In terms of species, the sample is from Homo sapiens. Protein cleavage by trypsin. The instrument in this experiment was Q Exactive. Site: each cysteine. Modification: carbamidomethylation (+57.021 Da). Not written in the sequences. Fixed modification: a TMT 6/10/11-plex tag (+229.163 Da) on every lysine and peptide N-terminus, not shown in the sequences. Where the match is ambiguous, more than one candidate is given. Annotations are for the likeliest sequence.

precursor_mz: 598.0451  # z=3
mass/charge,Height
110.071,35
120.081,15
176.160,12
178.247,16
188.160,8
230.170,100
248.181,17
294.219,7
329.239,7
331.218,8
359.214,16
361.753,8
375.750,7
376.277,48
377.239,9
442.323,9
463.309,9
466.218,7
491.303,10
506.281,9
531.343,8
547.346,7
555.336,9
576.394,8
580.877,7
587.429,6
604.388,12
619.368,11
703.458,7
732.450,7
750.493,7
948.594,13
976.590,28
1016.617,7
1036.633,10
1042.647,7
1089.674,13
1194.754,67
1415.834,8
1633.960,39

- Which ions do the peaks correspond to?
  376.277 [y1 +K]; 491.303 [y2 +D]; 604.388 [y3 +L]; 703.458 [y4 +V]; 1042.647 [y7 +PEL]; 587.429 [b1 +K]; 294.219 [b1²⁺]; 750.493 [b2 +Y]; 375.750 [b2²⁺]; 976.590 [b4 +PE]; 1089.674 [b5 +L]; 948.594 [a4]; 230.170 [cleaved tag]

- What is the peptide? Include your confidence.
  KYPELVLDK (confidence 99%)

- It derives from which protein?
  Protocadherin beta-16 (PCDHB16, Q9NRJ7), residues 190 to 198 (other genes whose proteins hold it: 6).

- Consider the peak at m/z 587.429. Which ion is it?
  The ion b1 accounts for m/z 587.429: the first residue (K), charge 1+.

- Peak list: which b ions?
  b1, b2, b4 and b5.

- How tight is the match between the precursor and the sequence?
  With a calculated m/z of 598.0444, the error comes to +1.1 ppm.